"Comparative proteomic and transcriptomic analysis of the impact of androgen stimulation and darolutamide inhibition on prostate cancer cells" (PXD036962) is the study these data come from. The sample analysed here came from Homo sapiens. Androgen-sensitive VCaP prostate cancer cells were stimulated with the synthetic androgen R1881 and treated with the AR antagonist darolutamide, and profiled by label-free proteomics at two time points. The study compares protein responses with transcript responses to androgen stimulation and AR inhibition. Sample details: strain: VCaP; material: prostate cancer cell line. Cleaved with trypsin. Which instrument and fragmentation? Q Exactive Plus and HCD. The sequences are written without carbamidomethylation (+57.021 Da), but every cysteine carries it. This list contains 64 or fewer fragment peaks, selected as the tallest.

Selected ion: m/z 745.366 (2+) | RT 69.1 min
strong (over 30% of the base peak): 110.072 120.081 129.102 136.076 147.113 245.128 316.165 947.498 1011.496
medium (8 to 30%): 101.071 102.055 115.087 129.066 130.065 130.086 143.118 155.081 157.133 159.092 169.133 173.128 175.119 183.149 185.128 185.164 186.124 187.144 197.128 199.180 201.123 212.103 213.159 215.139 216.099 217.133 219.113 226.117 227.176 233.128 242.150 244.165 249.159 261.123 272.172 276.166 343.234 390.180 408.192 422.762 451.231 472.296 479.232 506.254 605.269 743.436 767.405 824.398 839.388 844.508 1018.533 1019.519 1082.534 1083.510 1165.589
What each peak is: 147.11 = y1 +K | 343.23 = y3 +PV | 767.41 = y7 | 1011.50 = y9 +PM[+15.9949] | 506.25 = y9²⁺ | 1082.53 = y10 +A | 261.12 = b2 +YP | 408.19 = b3 +F | 479.23 = b4 +A | 129.10 = y1-H2O | 130.09 = y1-NH3 | 947.50 = y9-CH4SO | 1018.53 = y10-CH4SO | 390.18 = b3-H2O | 233.13 = a2 | 451.23 = a4 | 316.17 = int. PFA | 120.08 = imm F | 136.08 = imm Y
Proposed sequence: YPFAPM[+15.9949]YGGFPVK - 99%
Mods: oxidation on M6; Molecular formula: C74H100N14O17S; Intensity explained: 48%; Cleavages seen: 6 of 12; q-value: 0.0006; Protein match: DGAT1/2-independent enzyme synthesizing storage lipids (TMEM68, Q96MH6); Location: 261-273; Measured neutral mass: 1488.717 Da; Residues the ladder does not order: Y1-P2, P5-M6, Y7-F10, P11-V12